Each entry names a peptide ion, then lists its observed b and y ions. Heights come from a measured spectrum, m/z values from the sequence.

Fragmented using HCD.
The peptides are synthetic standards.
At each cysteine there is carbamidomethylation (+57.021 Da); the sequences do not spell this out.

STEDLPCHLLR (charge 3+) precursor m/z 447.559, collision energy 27
175.119;7 [y1]
189.087;21 [b2]
269.677;4 [y4 2+]
288.203;7 [y2]
318.130;1 [b3]
349.692;5 [y5 2+]
398.218;100 [y6 2+]
401.287;10 [y3]
433.157;2 [b4]
454.760;30 [y7 2+]
512.274;22 [y8 2+]
538.346;15 [y4]
546.241;1 [b5]
576.795;35 [y9 2+]
627.319;5 [y10 2+]
698.377;11 [y5]
795.429;51 [y6]
908.513;2 [y7]
1023.540;2 [y8]

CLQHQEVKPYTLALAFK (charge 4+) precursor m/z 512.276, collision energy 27
147.113;21 [y1]
183.113;5 [y3 2+]
239.655;11 [y4 2+]
270.123;5 [b4 2+]
274.122;14 [b2]
275.173;7 [y5 2+]
294.181;30 [y2]
331.715;6 [y6 2+]
334.153;7 [b5 2+]
365.218;48 [y3]
374.190;2 [b9 3+]
382.239;1 [y7 2+]
398.674;5 [b6 2+]
402.181;6 [b3]
428.545;5 [b10 3+]
448.208;2 [b7 2+]
462.227;12 [b11 3+]
478.302;64 [y4]
499.922;6 [b12 3+]
503.289;10 [y13 3+]
523.601;5 [b13 3+]
539.240;9 [b4]
548.975;11 [y14 3+]
549.340;100 [y5]
560.782;1 [b9 2+]
561.296;2 [b14 3+]
576.345;4 [y10 2+]
584.975;1 [b15 3+]
591.661;17 [y15 3+]
625.879;3 [y11 2+]
629.356;16 [y16 3+]
642.314;5 [b10 2+]
662.424;29 [y6]
667.298;3 [b5]
690.400;7 [y12 2+]
692.838;33 [b11 2+]
749.380;17 [b12 2+]
754.430;9 [y13 2+]
763.471;15 [y7]
784.898;15 [b13 2+]
796.341;7 [b6]
822.959;3 [y14 2+]
841.440;4 [b14 2+]
876.959;2 [b15 2+]
895.409;24 [b7]
926.535;3 [y8]
1023.587;8 [y9]

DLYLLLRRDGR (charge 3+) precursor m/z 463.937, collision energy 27
175.119;3 [y1]
229.118;25 [b2]
232.140;29 [y2]
252.138;3 [y4 2+]
330.188;1 [y5 2+]
347.167;5 [y3]
386.730;5 [y6 2+]
392.182;9 [b3]
443.272;15 [y7 2+]
444.271;5 [b7 2+]
499.815;37 [y8 2+]
505.266;2 [b4]
522.322;7 [b8 2+]
579.835;29 [b9 2+]
581.346;100 [y9 2+]
608.346;2 [b10 2+]
618.350;3 [b5]
637.888;2 [y10 2+]
887.535;1 [b7]

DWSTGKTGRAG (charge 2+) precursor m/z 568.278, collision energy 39
147.076;1 [y2]
295.174;4 [y6 2+]
302.114;49 [b2]
303.178;2 [y3]
323.685;9 [y7 2+]
360.199;20 [y4]
374.209;19 [y8 2+]
389.146;6 [b3]
417.725;35 [y9 2+]
461.247;55 [y5]
495.244;2 [b9 2+]
510.765;11 [y10 2+]
589.342;18 [y6]
646.363;75 [y7]
747.411;54 [y8]
834.443;100 [y9]